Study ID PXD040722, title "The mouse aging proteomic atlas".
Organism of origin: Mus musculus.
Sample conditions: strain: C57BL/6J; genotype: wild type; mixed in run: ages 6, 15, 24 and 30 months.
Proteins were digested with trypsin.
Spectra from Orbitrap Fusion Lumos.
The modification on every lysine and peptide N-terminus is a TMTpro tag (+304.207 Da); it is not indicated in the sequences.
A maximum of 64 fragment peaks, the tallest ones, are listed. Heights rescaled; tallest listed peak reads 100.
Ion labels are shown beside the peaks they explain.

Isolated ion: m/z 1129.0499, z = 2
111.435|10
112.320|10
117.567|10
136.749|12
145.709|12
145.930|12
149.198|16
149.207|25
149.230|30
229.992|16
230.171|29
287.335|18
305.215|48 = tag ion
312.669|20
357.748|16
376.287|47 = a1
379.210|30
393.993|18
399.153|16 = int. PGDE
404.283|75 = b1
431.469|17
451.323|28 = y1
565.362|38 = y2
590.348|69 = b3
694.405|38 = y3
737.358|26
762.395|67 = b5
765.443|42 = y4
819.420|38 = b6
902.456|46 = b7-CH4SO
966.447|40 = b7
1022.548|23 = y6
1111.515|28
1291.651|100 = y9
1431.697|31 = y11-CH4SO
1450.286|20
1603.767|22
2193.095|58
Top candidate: VAN[Deamidated]GDGM[Oxidation]PGDEQAENK, very high
Chemical formula: C80[13C]14H151N21[15N]4O36S
Calculated mass: 2256.0825 Da
Precursor mass error: +1.2 ppm
Explained intensity: 62%
Bond coverage: 10 of 15